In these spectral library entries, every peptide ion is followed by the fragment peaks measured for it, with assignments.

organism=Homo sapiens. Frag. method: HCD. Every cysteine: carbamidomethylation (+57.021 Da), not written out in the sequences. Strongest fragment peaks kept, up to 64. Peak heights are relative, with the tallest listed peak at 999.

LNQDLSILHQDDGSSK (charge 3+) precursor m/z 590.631
110.073 ... 397 [immonium H]
120.083 ... 92
129.104 ... 670 [y1-H2O]
130.088 ... 124 [y1-NH3]
132.078 ... 200
141.103 ... 46
147.114 ... 363 [y1]
169.099 ... 47
173.130 ... 64 [int(LS-CO)]
175.121 ... 64
181.110 ... 71
183.115 ... 423 [int(LS-H2O)]
186.126 ... 44
199.109 ... 55
200.142 ... 113 [a2]
201.126 ... 191 [int(LS)]
209.105 ... 120
211.110 ... 417 [b2-NH3]
226.085 ... 97
227.106 ... 111
228.137 ... 584 [b2]
234.147 ... 212 [y2]
243.111 ... 197 [int(NQ)]
244.095 ... 187 [int(QD)]
246.183 ... 73
251.151 ... 44 [int(LH)]
298.144 ... 84
339.170 ... 100 [b3-NH3]
341.111 ... 82
350.983 ... 51
356.198 ... 56 [b3]
357.177 ... 49
358.138 ... 186 [int(NQD)]
377.227 ... 212
378.199 ... 358 [y4]
379.214 ... 70 [int(LHQ)]
409.175 ... 56
411.234 ... 77
426.200 ... 69
437.175 ... 115
454.199 ... 107 [b4-NH3]
493.230 ... 270 [y5]
496.190 ... 77
522.262 ... 103
593.796 ... 112 [y11^2]
608.261 ... 123 [y6]
642.331 ... 55
650.338 ... 78 [y12^2]
666.463 ... 62
708.354 ... 84
719.294 ... 202 [y7-NH3]
736.327 ... 504 [y7]
737.314 ... 95
763.373 ... 192 [y14-NH3^2]
763.873 ... 206 [y14-NH3^2 13C]
772.382 ... 61
820.412 ... 107
828.901 ... 240 [y15^2]
873.383 ... 999 [y8]
969.442 ... 69 [y9-NH3]
986.473 ... 530 [y9]
994.057 ... 72
1099.552 ... 218 [y10]
1186.586 ... 216 [y11]
How sure: confident, 99%

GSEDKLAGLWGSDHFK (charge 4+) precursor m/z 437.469
110.072 ... 88 [immonium H]
117.067 ... 145 [a2]
129.103 ... 211 [y1-H2O]
130.066 ... 160
130.087 ... 26 [y1-NH3]
132.081 ... 148
141.103 ... 23
143.119 ... 115
145.062 ... 149 [b2]
147.114 ... 34 [y1]
158.061 ... 80
159.092 ... 999 [immonium W]
170.061 ... 103
185.129 ... 24 [int(LA)]
187.088 ... 91
189.088 ... 32 [int(SE-CO)]
217.084 ... 26 [int(SE)]
226.120 ... 38
244.131 ... 67 [int(DK)]
285.134 ... 26 [int(HF)]
292.657 ... 39
294.181 ... 93 [y2]
340.126 ... 30 [int(SDH)]
345.666 ... 108 [y6^2]
355.236 ... 31 [int(LAGL)]
369.154 ... 75
372.190 ... 31
397.147 ... 126 [int(GSDH)]
416.194 ... 25
421.183 ... 25
421.691 ... 25
430.192 ... 387 [y7-NH3^2]
431.190 ... 24
431.243 ... 145 [y3]
450.238 ... 27
468.247 ... 41
483.331 ... 36
485.275 ... 42
487.194 ... 28 [int(SDHF)]
516.225 ... 43
520.762 ... 28 [b10-NH3^2]
544.220 ... 127
546.271 ... 38 [y4]
552.623 ... 28
568.310 ... 31
580.354 ... 24
583.226 ... 25
596.307 ... 103
598.357 ... 32
612.305 ... 33 [b6-H2O]
614.308 ... 23
630.309 ... 79 [b6]
633.301 ... 94 [y5]
672.313 ... 115 [y6-H2O]
681.398 ... 38
690.323 ... 756 [y6]
701.346 ... 30 [b7]
702.327 ... 72
709.392 ... 118
727.399 ... 44
758.372 ... 35 [b8]
876.403 ... 184 [y7]
977.214 ... 23
1531.760 ... 26
How sure: confident, 99%